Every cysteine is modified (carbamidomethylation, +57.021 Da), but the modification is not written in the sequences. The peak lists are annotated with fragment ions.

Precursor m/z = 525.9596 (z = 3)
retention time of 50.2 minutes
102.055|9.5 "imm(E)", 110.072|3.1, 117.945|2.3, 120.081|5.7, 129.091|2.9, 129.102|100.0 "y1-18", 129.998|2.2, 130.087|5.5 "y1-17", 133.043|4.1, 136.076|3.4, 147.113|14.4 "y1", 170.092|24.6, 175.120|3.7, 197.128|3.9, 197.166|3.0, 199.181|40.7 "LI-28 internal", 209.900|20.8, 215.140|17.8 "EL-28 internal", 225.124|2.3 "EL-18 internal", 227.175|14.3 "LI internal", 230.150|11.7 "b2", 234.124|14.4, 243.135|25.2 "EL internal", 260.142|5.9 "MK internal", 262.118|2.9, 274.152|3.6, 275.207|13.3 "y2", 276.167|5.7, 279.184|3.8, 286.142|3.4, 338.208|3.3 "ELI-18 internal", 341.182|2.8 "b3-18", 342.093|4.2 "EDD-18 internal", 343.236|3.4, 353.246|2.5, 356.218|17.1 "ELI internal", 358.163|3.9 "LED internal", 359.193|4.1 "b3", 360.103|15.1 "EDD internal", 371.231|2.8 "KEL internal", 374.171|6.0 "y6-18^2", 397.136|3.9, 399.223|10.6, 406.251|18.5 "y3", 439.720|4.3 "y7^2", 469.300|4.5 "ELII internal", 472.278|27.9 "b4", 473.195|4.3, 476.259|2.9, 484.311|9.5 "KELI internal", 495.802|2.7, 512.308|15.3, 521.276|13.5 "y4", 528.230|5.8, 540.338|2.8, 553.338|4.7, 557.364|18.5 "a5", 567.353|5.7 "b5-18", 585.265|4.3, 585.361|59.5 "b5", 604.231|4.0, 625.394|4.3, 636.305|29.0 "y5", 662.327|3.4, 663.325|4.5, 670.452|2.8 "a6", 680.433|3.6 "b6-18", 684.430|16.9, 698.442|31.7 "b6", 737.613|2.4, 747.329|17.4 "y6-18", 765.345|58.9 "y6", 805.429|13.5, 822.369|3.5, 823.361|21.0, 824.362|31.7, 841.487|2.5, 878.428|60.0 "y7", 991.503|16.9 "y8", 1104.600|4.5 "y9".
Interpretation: TKELIILEDDMKK
Match confidence: very strong, 99%
Formula: C69H122N16O23S
Monoisotopic mass: 1574.8589 Da
Precursor error: -1.3 ppm
Cleavages seen: 11 of 12
Protein: Ferredoxin--NADP(+) reductase subunit alpha (CD630_15360, Q18C55)
Species: Clostridioides difficile

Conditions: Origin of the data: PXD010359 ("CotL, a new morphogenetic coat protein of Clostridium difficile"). Biological source: Clostridioides difficile 630. Experimental condition: strain: 630; material: spores; extract: total spore proteins, urea 8 M. The digestion used trypsin. Acquisition details: instrument Q Exactive HF, fragmentation HCD.